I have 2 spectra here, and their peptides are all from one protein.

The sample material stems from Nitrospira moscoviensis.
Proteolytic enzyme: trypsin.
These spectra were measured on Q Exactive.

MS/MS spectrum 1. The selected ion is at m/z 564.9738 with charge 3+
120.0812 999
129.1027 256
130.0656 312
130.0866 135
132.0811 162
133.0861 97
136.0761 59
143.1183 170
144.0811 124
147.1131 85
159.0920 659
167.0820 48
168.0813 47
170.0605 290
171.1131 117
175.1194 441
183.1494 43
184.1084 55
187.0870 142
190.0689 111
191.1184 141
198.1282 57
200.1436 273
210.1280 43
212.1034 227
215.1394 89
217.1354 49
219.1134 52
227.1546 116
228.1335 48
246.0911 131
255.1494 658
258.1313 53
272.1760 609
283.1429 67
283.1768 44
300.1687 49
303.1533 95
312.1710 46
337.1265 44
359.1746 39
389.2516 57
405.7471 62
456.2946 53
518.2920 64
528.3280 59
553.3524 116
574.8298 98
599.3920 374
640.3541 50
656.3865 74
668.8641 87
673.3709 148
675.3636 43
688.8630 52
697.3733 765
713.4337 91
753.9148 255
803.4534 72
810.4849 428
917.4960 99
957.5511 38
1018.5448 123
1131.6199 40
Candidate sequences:
- WLGGMLTNFQTIRR (prob. 99%)
Annotated peaks:
120.0812  Imm-F
143.1183  internal LG-CO
159.0920  Imm-W
171.1131  internal LG
175.1194  y1
215.1394  internal LT
228.1335  internal LGG
246.0911  internal GGM
272.1760  a2
300.1687  b2
359.1746  internal LGGM
518.2920  y8^2
528.3280  y4-NH3
574.8298  y9^2
640.3541  y10^2
656.3865  y5-NH3
668.8641  y11^2
688.8630  y12-NH3^2
697.3733  y12^2
753.9148  y13^2
803.4534  y6-NH3
917.4960  y7-NH3
1018.5448  y8-NH3
1131.6199  y9-NH3

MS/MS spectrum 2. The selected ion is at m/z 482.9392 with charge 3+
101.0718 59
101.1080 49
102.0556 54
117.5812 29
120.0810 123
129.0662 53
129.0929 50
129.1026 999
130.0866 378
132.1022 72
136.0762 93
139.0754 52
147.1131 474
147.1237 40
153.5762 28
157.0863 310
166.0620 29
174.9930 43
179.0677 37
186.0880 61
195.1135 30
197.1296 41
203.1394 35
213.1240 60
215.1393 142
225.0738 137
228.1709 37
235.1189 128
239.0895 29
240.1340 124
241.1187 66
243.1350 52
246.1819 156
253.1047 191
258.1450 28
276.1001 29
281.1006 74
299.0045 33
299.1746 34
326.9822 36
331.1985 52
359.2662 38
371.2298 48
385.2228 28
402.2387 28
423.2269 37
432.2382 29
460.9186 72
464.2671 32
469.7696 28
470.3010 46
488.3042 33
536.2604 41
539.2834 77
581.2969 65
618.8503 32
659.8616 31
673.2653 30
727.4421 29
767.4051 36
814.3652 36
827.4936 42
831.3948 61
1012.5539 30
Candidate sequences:
- KEIGQM(+15.99)QKEIVK (prob. 99%)
Annotated peaks:
101.0718  Imm-Q
101.1080  a1
102.0556  Imm-E
129.1026  y1-H2O
130.0866  y1-NH3
147.1131  y1
228.1709  y2-H2O
240.1340  b2-H2O
241.1187  b2-NH3
246.1819  y2
258.1450  b2
299.1746  internal IGQ
359.2662  y3
371.2298  b3
470.3010  y4-H2O
488.3042  y4
536.2604  b9-NH3^2
539.2834  b5-NH3
659.8616  y11^2
727.4421  y6-NH3
767.4051  b7-CH4SO

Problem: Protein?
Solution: Small ribosomal subunit protein uS2 (rpsB, A0A0K2GB56).

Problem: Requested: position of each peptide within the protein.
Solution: WLGGMLTNFQTIRR (96-109), KEIGQMQKEIVK (132-143).

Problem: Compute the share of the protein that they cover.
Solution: 26 of 257 residues (10%).